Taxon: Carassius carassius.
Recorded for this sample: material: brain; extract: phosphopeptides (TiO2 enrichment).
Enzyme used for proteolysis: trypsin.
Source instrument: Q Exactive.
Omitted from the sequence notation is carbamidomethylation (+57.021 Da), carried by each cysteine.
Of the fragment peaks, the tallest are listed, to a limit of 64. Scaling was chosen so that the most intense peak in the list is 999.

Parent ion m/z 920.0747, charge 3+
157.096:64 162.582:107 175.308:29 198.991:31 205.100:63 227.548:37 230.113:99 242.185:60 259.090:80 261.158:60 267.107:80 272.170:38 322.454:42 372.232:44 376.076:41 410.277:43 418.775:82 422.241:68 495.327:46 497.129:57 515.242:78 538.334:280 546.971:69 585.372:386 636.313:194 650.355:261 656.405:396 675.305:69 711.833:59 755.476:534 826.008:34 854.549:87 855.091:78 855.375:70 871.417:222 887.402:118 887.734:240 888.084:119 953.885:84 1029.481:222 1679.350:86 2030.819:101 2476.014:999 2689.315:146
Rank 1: KLS(ph)VQPS(ph)DEDEEEEEVVAPVKGGK (0.90)
Modifications: phosphorylation on S3 and phosphorylation on S7
Molecular formula: C110H182N28O50P2
Mass error: -0.4 ppm
Cleavages seen: 7 of 23
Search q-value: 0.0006
Protein match: ATP-binding cassette sub-family F member 1 (ABCF1, A0A3G2BZ78)
Residues: 93-116
Precursor neutral mass: 2757.202 Da
Order taken from the database: K1-L2, S3-Q5, P6-E15, P19-K21, G22-K24
Annotation:
- 261.158: y3+ +GGK
- 585.372: y6+ +PVK
- 656.405: y7+ +A
- 755.476: y8+ +V
- 854.549: y9+ +V
- 242.185: b2+ +KL
- 636.313: b5+ +S(ph)VQ
- 410.277: b4-H3PO4+
- 538.334: b5-H3PO4+
- 887.402: prec-H3PO4+++
- 887.734: prec-H3PO4+++ M+1